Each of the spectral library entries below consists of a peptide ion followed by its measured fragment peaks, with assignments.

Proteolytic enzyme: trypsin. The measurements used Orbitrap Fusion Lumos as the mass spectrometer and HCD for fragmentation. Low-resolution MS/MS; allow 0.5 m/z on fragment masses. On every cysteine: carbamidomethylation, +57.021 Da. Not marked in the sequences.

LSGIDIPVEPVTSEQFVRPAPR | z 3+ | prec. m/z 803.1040
157.1 -> 25 "y1-H2O"
197.1 -> 17
201.1 -> 17
205.2 -> 26
229.2 -> 11
240.2 -> 27 "b3-H2O"
258.1 -> 23 "b3"
286.2 -> 25
326.2 -> 28 "y3-NH3"
327.1 -> 11
343.2 -> 39 "y3"
344.3 -> 12
355.2 -> 17
371.2 -> 11
373.2 -> 43
440.2 -> 21 "y4"
441.3 -> 20
457.3 -> 18
458.2 -> 20 "a5"
468.3 -> 35 "b5-H2O"
469.2 -> 13 "b5-H2O isotope"
486.3 -> 62 "b5"
487.3 -> 14 "b5 isotope"
554.3 -> 15
571.4 -> 16
586.4 -> 22
604.0 -> 29 "y16^3"
674.4 -> 12
685.4 -> 11
693.8 -> 11
742.6 -> 165 "y13^2"
743.5 -> 35
785.5 -> 15
797.7 -> 13
807.2 -> 53 "y14^2"
808.0 -> 15
832.5 -> 17
856.7 -> 21 "y15^2"
857.6 -> 17
884.3 -> 14
896.4 -> 31
897.3 -> 17
905.3 -> 1000 "y16^2"
906.1 -> 353
907.1 -> 15
946.4 -> 20
953.7 -> 14
961.8 -> 113 "y17^2"
962.7 -> 36
970.5 -> 12
1011.2 -> 13
1019.3 -> 219 "y18^2"
1020.2 -> 69
1074.6 -> 21
1104.3 -> 38 "y20^2"
1105.2 -> 16
1147.8 -> 25 "y21^2"
1260.7 -> 18
1271.8 -> 12
1369.8 -> 11
1375.7 -> 58
1467.9 -> 10
P(correct): 99%

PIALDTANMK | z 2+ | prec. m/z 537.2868
157.1 -> 27
183.2 -> 745 "a2"
184.2 -> 65
185.1 -> 36
199.2 -> 43
201.2 -> 57
211.2 -> 252 "b2"
212.2 -> 29
229.2 -> 32
243.1 -> 20
278.2 -> 46 "y2"
282.2 -> 206 "b3"
283.2 -> 25
299.2 -> 19
300.1 -> 24
355.2 -> 27
367.3 -> 28 "a4"
375.2 -> 42 "y3-NH3"
390.3 -> 25
392.3 -> 98 "y3"
395.3 -> 19 "b4"
401.2 -> 22
402.2 -> 25
415.3 -> 23
446.3 -> 20 "y4-NH3"
454.3 -> 22
463.3 -> 68 "y4"
472.4 -> 37
473.3 -> 23
474.2 -> 22
489.4 -> 41
494.0 -> 20
510.3 -> 49 "b5"
515.3 -> 28
519.4 -> 21
528.7 -> 41
564.3 -> 177 "y5"
565.3 -> 46 "y5 isotope"
569.3 -> 22
586.3 -> 41
587.3 -> 24
602.4 -> 60
603.3 -> 27
679.4 -> 220 "y6"
680.4 -> 65 "y6 isotope"
682.4 -> 23 "b7"
699.4 -> 19
700.4 -> 25
717.4 -> 45
731.5 -> 68
732.5 -> 26
792.4 -> 253 "y7"
793.5 -> 93 "y7 isotope"
796.4 -> 19 "b8"
830.4 -> 33
844.5 -> 55
845.5 -> 55
846.5 -> 51
847.4 -> 23
863.5 -> 1000 "y8"
864.4 -> 479 "y8 isotope"
865.4 -> 32
976.6 -> 249 "y9"
977.6 -> 135 "y9 isotope"
P(correct): 99%

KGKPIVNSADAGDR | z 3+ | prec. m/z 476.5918
175.1 -> 246 "y1"
183.1 -> 111
186.2 -> 75 "b2"
211.2 -> 75
215.2 -> 68
235.2 -> 94
240.3 -> 213
248.9 -> 133
289.8 -> 472
297.3 -> 97 "b3-NH3"
298.4 -> 335
312.3 -> 91 "b6^2"
314.3 -> 109 "b3"
330.2 -> 170 "y3-NH3"
338.3 -> 93
346.6 -> 114
347.3 -> 245 "y3"
348.2 -> 94
360.9 -> 76
381.5 -> 69
394.5 -> 90
395.5 -> 128
404.4 -> 85
408.7 -> 115
416.9 -> 80
418.2 -> 763 "y4"
419.2 -> 217 "y4 isotope"
459.3 -> 128
465.3 -> 134
467.4 -> 109
468.3 -> 186
471.0 -> 255
490.3 -> 153
491.3 -> 95
497.4 -> 71
524.4 -> 161 "b5"
533.3 -> 1000 "y5"
534.3 -> 309 "y5 isotope"
549.3 -> 88
558.1 -> 146 "y11^2"
576.4 -> 75
595.5 -> 97 "a6"
603.5 -> 79
604.4 -> 575 "y6"
605.3 -> 166 "y6 isotope"
623.5 -> 162 "b6"
624.5 -> 69 "b6 isotope"
650.5 -> 114 "y13^2"
651.4 -> 73
691.3 -> 640 "y7"
692.3 -> 198 "y7 isotope"
719.5 -> 83 "b7-H2O"
737.5 -> 71 "b7"
766.5 -> 93
788.3 -> 150 "y8-NH3"
789.4 -> 95 "y8-NH3 isotope"
805.4 -> 594 "y8"
806.4 -> 271 "y8 isotope"
807.4 -> 110
816.5 -> 162
837.5 -> 75
878.4 -> 80
904.5 -> 133 "y9"
905.5 -> 70 "y9 isotope"
P(correct): 99%